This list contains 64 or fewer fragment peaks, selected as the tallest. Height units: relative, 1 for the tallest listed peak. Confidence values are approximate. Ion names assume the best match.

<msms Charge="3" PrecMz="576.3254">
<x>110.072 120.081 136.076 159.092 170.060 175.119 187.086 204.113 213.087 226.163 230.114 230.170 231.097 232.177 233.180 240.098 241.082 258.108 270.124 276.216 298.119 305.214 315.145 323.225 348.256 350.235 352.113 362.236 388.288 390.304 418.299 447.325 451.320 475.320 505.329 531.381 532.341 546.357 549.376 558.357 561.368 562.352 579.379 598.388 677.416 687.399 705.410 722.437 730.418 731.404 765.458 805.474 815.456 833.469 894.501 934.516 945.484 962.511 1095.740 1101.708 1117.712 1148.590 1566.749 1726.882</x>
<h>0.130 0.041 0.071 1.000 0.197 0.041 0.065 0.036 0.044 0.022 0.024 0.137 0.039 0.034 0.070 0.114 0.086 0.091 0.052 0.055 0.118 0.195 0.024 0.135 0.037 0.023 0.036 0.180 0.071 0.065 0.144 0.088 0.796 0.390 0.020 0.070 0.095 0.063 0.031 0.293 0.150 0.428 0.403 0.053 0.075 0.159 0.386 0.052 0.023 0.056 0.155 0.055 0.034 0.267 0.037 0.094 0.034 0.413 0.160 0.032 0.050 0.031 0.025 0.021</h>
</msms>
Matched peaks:
451.320 y_1 +K(+304.21)
226.163 y_1^2
579.379 y_2 +Q
765.458 y_3 +W
894.501 y_4 +E
362.236 b_1 +(+304.21)-G
475.320 b_2 +L
705.410 b_4 +TE
833.469 b_5 +Q
962.511 b_6 +E
1148.590 b_7 +W
561.368 y_2-H2O
562.352 y_2-NH3
558.357 b_3-H2O
687.399 b_4-H2O
815.456 b_5-H2O
945.484 b_6-NH3
447.325 a_2
677.416 a_4
805.474 a_5
934.516 a_6
213.087 internal-TE-H2O
230.114 internal-EQ-CO
231.097 internal-TE
240.098 internal-EQ-H2O
258.108 internal-EQ
315.145 internal-WQ
159.092 W immonium
305.214 whole tag
Call: (+304.21)-GLTEQEWQK(+304.21) - very high, 99%
Chemical formula: C65[13C]14H125N15[15N]4O23 | Mass error: -0.2 ppm | Backbone bonds with an ion: 7 of 8 | Protein's organism: Python bivittatus | Stretches of unproven order: T3-E4

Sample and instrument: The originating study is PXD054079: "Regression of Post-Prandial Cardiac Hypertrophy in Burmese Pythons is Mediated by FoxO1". Material from Python bivittatus was analysed. Sample details: material: heart ventricle tissue; mixed: pooled feeding timepoints (TMT multiplex). Cleavage enzyme: trypsin. Measurements were performed with Q Exactive HF-X as the instrument. Peaks come from MaxQuant's processed lists, in which most multiply charged fragments are given as 1+.